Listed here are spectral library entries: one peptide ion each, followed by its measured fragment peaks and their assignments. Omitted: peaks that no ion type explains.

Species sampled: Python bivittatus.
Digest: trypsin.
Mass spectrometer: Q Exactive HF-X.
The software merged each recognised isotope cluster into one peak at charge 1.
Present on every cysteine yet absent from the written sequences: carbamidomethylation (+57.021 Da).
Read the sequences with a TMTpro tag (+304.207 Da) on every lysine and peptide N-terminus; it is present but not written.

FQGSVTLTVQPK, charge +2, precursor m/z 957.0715
{305.214, 0.179} "intact tag"
{424.288, 0.075} "a1"
{451.320, 0.219} "y1"
{452.283, 0.212} "b1"
{548.373, 1.000} "y2"
{580.340, 0.132} "b2"
{637.363, 0.063} "b3"
{658.421, 0.067} "y3-18"
{659.404, 0.146} "y3-17"
{676.432, 0.111} "y3"
{696.399, 0.030} "a4"
{706.385, 0.024} "b4-18"
{724.395, 0.149} "b4"
{775.500, 0.064} "y4"
{795.469, 0.051} "a5"
{805.460, 0.036} "b5-18"
{823.464, 0.202} "b5"
{876.548, 0.105} "y5"
{906.499, 0.046} "b6-18"
{924.511, 0.188} "b6"
{989.630, 0.041} "y6"
{1009.601, 0.029} "a7"
{1019.585, 0.091} "b7-18"
{1037.595, 0.156} "b7"
{1090.680, 0.066} "y7"
{1120.632, 0.137} "b8-18"
{1138.642, 0.197} "b8"
{1219.701, 0.178} "b9-18"
{1237.714, 0.093} "b9"
{1365.770, 0.224} "b10"
{1461.859, 0.024} "y11"
{1913.139, 0.501} "p"
Estimated confidence: 0.99

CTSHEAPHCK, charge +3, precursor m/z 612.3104
{110.072, 0.620} "immonium H"
{207.124, 0.164} "int(PH-28)"
{235.119, 0.335} "int(PH)"
{298.097, 0.064} "int(HC)"
{305.214, 0.085} "intact tag"
{395.150, 0.037} "int(PHC)"
{451.212, 0.046} "b5-18^2"
{451.320, 0.333} "y1"
{465.245, 0.092} "b1"
{566.293, 0.124} "b2"
{625.328, 0.039} "a3"
{635.314, 0.146} "y8^2"
{653.324, 0.389} "b3"
{748.409, 0.846} "y3"
{762.388, 0.467} "a4"
{772.373, 0.176} "b4-18"
{790.383, 0.579} "b4"
{845.462, 0.890} "y4"
{891.431, 0.307} "a5"
{916.500, 0.131} "y5"
{919.426, 1.000} "b5"
{962.466, 0.050} "a6"
{990.463, 0.622} "b6"
{1045.537, 0.036} "y6"
{1087.515, 0.036} "b7"
{1182.600, 0.054} "y7"
{1224.569, 0.084} "b8"
{1834.915, 0.386} "p"
Estimated confidence: 0.99

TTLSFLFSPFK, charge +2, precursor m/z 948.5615
{120.081, 0.394} "immonium F"
{185.092, 0.054} "int(SP)"
{305.215, 0.367} "intact tag"
{406.262, 0.196} "b1"
{451.320, 0.778} "y1"
{489.298, 0.061} "b2-18"
{507.310, 0.149} "b2"
{581.365, 0.043} "y2-17"
{592.399, 0.056} "a3"
{598.390, 0.043} "y2"
{602.382, 0.073} "b3-18"
{620.394, 0.270} "b3"
{689.414, 0.083} "b4-18"
{695.441, 1.000} "y3"
{707.426, 0.298} "b4"
{782.473, 0.606} "y4"
{826.497, 0.083} "a5"
{836.486, 0.189} "b5-18"
{854.495, 0.466} "b5"
{929.541, 0.301} "y5"
{939.580, 0.101} "a6"
{967.576, 0.567} "b6"
{1042.622, 0.160} "y6"
{1086.651, 0.054} "a7"
{1114.646, 0.415} "b7"
{1173.683, 0.084} "a8"
{1183.665, 0.116} "b8-18"
{1189.691, 0.070} "y7"
{1201.677, 0.365} "b8"
{1276.720, 0.099} "y8"
{1896.104, 0.970} "p"
Estimated confidence: 0.99

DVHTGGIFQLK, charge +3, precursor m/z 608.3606
{110.072, 0.415} "immonium H"
{120.081, 0.155} "immonium F"
{216.098, 0.056} "int(TGG)"
{237.135, 0.052} "int(VH)"
{239.114, 0.023} "int(HT)"
{276.134, 0.071} "int(FQ)"
{305.215, 0.083} "intact tag"
{420.241, 0.488} "b1"
{451.320, 0.563} "y1"
{491.315, 0.051} "a2"
{519.310, 0.400} "b2"
{564.404, 0.425} "y2"
{628.374, 0.143} "a3"
{656.369, 0.412} "b3"
{674.452, 0.070} "y3-18"
{675.436, 0.138} "y3-17"
{692.463, 0.159} "y3"
{729.421, 0.044} "a4"
{739.406, 0.064} "b4-18"
{757.416, 0.184} "b4"
{796.427, 0.133} "b5-18"
{814.438, 0.177} "b5"
{839.532, 0.223} "y4"
{843.464, 0.062} "a6"
{853.449, 0.204} "b6-18"
{871.459, 1.000} "b6"
{956.548, 0.433} "a7"
{966.532, 0.044} "b7-18"
{984.543, 0.260} "b7"
{1009.638, 0.024} "y6"
{1066.659, 0.044} "y7"
{1103.617, 0.054} "a8"
{1113.602, 0.024} "b8-18"
{1131.613, 0.112} "b8"
{1167.707, 0.030} "y8"
{1259.670, 0.060} "b9"
Estimated confidence: 0.99

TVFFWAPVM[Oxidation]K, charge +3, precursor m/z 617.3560
{120.081, 0.431} "immonium F"
{141.102, 0.030} "int(AP-28)"
{159.092, 0.959} "immonium W"
{169.097, 0.046} "int(AP)"
{169.134, 0.471} "int(PV-28)"
{197.129, 0.219} "int(PV)"
{247.111, 0.011} "int(VM[Oxidation])"
{305.214, 0.081} "intact tag"
{306.160, 0.014} "int(FW-28)"
{334.155, 0.039} "int(FW)"
{344.164, 0.074} "int(PVM[Oxidation])"
{378.267, 0.019} "a1"
{406.262, 0.198} "b1"
{451.320, 0.340} "y1"
{477.336, 0.050} "a2"
{487.320, 0.051} "b2-18"
{505.331, 0.409} "b2"
{534.357, 0.465} "y2-64"
{598.356, 0.512} "y2"
{624.404, 0.101} "a3"
{633.426, 0.173} "y3-64"
{652.399, 0.819} "b3"
{697.424, 0.230} "y3"
{730.478, 0.542} "y4-64"
{771.473, 0.213} "a4"
{794.477, 0.707} "y4"
{799.468, 1.000} "b4"
{801.518, 0.042} "y5-64"
{865.514, 0.066} "y5"
{957.552, 0.124} "a5"
{985.547, 0.179} "b5"
{1028.591, 0.012} "a6"
{1056.584, 0.156} "b6"
Estimated confidence: 0.99